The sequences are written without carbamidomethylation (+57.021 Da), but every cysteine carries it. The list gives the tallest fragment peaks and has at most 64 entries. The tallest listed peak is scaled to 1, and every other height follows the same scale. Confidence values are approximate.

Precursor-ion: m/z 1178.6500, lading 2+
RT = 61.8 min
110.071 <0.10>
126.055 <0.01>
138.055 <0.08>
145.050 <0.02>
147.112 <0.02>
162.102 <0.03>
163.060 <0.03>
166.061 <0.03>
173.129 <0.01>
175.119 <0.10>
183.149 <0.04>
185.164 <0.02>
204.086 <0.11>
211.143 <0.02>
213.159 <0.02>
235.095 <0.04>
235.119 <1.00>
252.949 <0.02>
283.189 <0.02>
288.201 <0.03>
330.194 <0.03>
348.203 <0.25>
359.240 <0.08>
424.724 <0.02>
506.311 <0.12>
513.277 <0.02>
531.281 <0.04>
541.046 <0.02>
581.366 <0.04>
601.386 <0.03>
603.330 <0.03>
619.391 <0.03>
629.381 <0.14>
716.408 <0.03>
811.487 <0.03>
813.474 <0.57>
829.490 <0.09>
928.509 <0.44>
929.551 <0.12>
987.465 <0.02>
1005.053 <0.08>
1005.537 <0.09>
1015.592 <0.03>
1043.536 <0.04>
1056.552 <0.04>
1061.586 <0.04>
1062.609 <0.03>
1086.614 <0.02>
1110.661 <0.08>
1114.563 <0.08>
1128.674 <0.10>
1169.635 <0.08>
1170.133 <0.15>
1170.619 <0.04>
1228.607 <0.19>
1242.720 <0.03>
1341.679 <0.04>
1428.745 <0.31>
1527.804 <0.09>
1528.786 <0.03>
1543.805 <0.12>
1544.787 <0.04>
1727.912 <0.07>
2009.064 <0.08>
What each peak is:
- y1 +R, 175.12
- y2 +L, 288.20
- y3 +A, 359.24
- y4 +F, 506.31
- y5 +L, 619.39
- y7 +GH, 813.47
- y8 +N(+0.98), 928.51
- y9 +D, 1043.54
- y10 +A, 1114.56
- y11 +N, 1228.61
- y12 +I, 1341.68
- y13 +S, 1428.75
- y14 +V, 1527.80
- y16 +SL, 1727.91
- y19 +PLA, 2009.06
- y19^2+, 1005.05
- y20^2+ +L, 1061.59
- b2 +PH, 235.12
- b3 +L, 348.20
- b6 +PLA, 629.38
- b7 +S, 716.41
- b8 +L, 829.49
- b10 +VS, 1015.59
- b11 +I, 1128.67
- b12 +N, 1242.72
- b15 +ADN(+0.98), 1543.81
- b3-18, 330.19
- b8-18, 811.49
- b11-18, 1110.66
- a6, 601.39
- precursor-18^2+, 1169.64
- precursor-17^2+, 1170.13
- internal LP-28, 183.15
- internal LV-28, 185.16
- internal LP, 211.14
- internal LV, 213.16
- internal PLASLV, 581.37
- imm H, 110.07
Leading candidate: PHLPLASLVSINADN(+0.98)GHLFALR
Match probability: 0.90
Competing matches: none in contention
Chemical formula: C107H170N30O30
Error: +6.6 ppm
Explained intensity: 83%
Bond coverage: 17 of 21
Precursor neutral mass: 2355.285 Da
Order not fixed by the main ion series: P1-H2, P4-A6, G16-H17

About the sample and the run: Taxon: Homo sapiens. Dissociation method: HCD.